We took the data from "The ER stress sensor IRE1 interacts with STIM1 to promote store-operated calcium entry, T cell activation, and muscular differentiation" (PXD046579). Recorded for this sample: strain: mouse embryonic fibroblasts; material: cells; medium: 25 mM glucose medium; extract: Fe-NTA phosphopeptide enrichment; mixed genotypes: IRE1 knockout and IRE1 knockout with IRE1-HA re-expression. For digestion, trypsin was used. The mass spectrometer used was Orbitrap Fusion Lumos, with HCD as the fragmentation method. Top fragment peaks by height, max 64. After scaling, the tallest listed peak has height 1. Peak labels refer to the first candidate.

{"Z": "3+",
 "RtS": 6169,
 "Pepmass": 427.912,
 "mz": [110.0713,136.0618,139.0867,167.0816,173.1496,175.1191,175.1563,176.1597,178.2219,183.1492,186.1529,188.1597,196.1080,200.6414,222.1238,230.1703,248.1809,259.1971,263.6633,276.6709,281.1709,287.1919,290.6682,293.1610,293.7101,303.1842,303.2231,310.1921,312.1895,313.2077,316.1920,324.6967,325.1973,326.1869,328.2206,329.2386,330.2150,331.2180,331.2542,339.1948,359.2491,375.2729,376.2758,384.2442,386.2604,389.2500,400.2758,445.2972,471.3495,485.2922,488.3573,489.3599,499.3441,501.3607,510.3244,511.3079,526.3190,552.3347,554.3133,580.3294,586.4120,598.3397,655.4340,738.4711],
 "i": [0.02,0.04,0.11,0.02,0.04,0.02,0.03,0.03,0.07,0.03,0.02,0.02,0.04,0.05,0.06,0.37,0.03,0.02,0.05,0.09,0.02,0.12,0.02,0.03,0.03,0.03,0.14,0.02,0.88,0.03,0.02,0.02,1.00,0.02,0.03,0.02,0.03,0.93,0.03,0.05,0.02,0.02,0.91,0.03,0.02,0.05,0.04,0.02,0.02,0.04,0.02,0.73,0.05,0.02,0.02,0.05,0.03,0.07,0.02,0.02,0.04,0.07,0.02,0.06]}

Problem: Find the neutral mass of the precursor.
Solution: 1280.714 Da, calculated as (m/z − 1.00728) × 3.

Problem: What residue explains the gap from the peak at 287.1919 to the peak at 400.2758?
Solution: The difference is 113.0839, which corresponds to leucine or isoleucine (L/I), residue mass 113.0841.

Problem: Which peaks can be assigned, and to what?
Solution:
* 376.2758 = y1
* 489.3599 = y2
* 586.4120 = y3
* 293.7101 = y3^2
* 287.1919 = b1
* 400.2758 = b2
* 359.2491 = y1-NH3
* 471.3495 = y2-H2O
* 655.4340 = y4-H3PO4
* 328.2206 = y4-H3PO4^2
* 511.3079 = b3-H2O
* 598.3397 = b4-H3PO4
* 259.1971 = a1
* 230.1703 = whole tag

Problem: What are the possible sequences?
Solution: [TMT6plex]-GLES[Phospho]PLK[TMT6plex] (prob. 99%)